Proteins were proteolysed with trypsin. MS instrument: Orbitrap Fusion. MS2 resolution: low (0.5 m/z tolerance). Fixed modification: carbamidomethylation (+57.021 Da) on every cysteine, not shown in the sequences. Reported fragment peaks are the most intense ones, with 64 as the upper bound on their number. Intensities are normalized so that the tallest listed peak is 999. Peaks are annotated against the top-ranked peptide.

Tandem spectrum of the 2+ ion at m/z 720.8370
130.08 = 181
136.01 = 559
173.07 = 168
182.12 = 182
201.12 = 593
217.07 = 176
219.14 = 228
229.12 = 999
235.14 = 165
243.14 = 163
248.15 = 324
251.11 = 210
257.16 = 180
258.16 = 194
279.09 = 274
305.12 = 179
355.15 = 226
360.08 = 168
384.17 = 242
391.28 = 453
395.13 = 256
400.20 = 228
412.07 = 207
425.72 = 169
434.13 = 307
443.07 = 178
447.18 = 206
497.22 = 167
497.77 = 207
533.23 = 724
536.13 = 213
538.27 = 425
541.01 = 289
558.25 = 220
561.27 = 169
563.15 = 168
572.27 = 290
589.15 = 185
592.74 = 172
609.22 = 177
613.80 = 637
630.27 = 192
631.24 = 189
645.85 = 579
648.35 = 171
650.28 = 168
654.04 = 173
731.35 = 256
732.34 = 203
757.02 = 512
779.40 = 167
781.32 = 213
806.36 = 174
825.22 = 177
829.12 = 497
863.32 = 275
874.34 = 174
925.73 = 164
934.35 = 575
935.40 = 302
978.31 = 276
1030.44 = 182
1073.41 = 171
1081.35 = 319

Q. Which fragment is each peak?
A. y2 248.15, y4 434.13, y5 533.23, y6 648.35, y8 863.32, y9 934.35, y10 1081.35, b2 229.12, b3 360.08, y6-H2O 630.27, a2 201.12, y9 iso1 935.40

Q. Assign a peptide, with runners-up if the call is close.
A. VEMFANTDVGETK 0.99

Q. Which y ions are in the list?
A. y2, y4, y5, y6, y8, y9 and y10.